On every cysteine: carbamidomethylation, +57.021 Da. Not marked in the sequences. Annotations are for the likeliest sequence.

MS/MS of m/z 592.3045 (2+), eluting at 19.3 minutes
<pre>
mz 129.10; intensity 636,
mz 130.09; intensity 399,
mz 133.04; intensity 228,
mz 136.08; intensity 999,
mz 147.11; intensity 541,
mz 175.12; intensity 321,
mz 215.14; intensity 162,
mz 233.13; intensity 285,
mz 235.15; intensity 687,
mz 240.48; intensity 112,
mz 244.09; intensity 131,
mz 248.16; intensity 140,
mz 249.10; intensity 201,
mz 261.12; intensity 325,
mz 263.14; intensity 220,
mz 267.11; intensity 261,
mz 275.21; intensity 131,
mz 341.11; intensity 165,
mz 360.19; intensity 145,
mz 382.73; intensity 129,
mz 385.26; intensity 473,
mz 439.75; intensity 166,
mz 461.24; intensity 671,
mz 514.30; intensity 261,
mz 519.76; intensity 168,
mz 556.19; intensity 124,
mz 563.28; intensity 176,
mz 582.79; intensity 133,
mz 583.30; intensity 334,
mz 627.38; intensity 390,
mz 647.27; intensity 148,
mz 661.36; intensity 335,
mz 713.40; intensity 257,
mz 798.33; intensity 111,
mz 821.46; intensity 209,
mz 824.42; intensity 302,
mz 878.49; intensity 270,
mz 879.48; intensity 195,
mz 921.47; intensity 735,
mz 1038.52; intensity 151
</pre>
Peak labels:
y1	147.11
y2	275.21
y6	661.36
y7	824.42
y8	921.47
y8(2+)	461.24
b2	263.14
b3	360.19
y1-H2O	129.10
y1-NH3	130.09
a2	235.15
p-H2O(2+)	583.30
int. PY-CO	233.13
int. PY	261.12
int. PYVGDD	647.27
immonium Y	136.08
Sequence: YVPYVGDDKK, confident
Calculated mass: 1182.5921 Da
Mass error: +2.0 ppm
Share of listed intensity explained: 58%
Bonds covered: 5 of 9
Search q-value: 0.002
Neutral mass: 1182.594 Da
Likely also present: GSCGGHLEPLR/2 at m/z 591.79, with y1 175.12, y3 385.26, y4 514.30, b6 556.19, y5 627.38, y7 821.46, y8 878.49, y9 1038.52

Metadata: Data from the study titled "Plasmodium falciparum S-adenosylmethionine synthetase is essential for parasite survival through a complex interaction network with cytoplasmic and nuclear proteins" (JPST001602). Sample details: organism: Plasmodium falciparum; strain: NF54; extract: streptavidin pull-down of biotinylated proteins; method: nanoLC-MS/MS Orbitrap Exploris 480 DDA positive mode. Peptides were generated by digestion with trypsin. These are HCD spectra.